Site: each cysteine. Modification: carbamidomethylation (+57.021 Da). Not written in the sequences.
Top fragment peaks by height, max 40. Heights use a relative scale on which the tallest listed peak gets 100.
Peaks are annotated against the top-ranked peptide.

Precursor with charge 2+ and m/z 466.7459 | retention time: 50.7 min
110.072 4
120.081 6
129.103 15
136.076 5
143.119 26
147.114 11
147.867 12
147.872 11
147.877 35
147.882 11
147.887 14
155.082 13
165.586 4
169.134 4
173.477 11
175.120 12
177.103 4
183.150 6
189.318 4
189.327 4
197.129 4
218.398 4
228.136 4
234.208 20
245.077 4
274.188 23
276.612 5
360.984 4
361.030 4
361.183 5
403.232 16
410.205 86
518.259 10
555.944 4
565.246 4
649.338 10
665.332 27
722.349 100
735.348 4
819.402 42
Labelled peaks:
  722.349 y6
  410.205 y7++
  819.402 y7
  665.332 y5
  274.188 y2
  403.232 y3
  155.082 int. PG
  175.120 y1
  518.259 y4
  120.081 immonium F
  183.150 a2
  245.077 int. DE
Putative peptide: IPGFDEVR - 99%
Modified residues: none
Chemical formula: C42H65N11O13
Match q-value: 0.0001
Source protein: Periplasmic chaperone PpiD (DVU_1065, Q72D64)
Protein positions: 480-487
Measured neutral mass: 931.477 Da
Stretches of unproven order: none

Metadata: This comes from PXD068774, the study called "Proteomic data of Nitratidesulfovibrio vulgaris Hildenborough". The sample was prepared from Nitratidesulfovibrio vulgaris str. Hildenborough. Sample conditions: strain: Hildenborough DSM 644; material: whole cell pellet; treatment: no sulfamethoxazole; dose: 0 µM; medium: hydrogen, acetate, sulfate; time: day 31, late stationary phase; extract: tryptic digest of crude extract. Enzyme: trypsin. The instrument in this experiment was Orbitrap Fusion; ions were fragmented by HCD.